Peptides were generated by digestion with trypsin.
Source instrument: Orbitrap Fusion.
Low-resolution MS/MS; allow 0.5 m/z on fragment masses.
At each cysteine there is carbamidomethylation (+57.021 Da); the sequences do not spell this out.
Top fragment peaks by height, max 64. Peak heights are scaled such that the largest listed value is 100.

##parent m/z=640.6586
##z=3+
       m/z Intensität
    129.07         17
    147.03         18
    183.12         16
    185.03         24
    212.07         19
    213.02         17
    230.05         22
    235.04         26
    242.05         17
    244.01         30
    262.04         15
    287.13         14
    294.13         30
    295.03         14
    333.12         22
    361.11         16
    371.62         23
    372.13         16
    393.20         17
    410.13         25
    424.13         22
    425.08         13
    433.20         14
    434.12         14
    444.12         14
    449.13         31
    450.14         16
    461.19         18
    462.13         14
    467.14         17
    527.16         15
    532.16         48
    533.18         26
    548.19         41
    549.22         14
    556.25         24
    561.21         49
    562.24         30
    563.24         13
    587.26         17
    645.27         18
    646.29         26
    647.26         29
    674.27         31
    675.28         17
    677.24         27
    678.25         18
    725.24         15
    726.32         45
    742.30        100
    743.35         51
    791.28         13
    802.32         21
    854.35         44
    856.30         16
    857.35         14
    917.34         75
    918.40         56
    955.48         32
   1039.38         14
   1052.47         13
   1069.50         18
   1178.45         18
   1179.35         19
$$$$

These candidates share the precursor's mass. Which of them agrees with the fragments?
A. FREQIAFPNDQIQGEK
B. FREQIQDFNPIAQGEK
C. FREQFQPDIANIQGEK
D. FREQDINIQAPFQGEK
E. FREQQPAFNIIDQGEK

B: FREQIQDFNPIAQGEK. Ion types: b and y; matched: 6 for A, 15 for B, 7 for C, 5 for D and 9 for E.

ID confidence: secure, 99%
Matched peaks:
742.30 → y7+
917.34 → b7+
918.40 → b7+ 13C
743.35 → y7+ 13C
561.21 → b4+
532.16 → y5+
674.27 → b5+
646.29 → a5+
371.62 → y7++
333.12 → y3+
802.32 → b6+
147.03 → y1+
645.27 → y6+
461.19 → y4+
1178.45 → b9+
675.28 → b5+ 13C
856.30 → y8+
444.12 → y4-NH3+
433.20 → b3+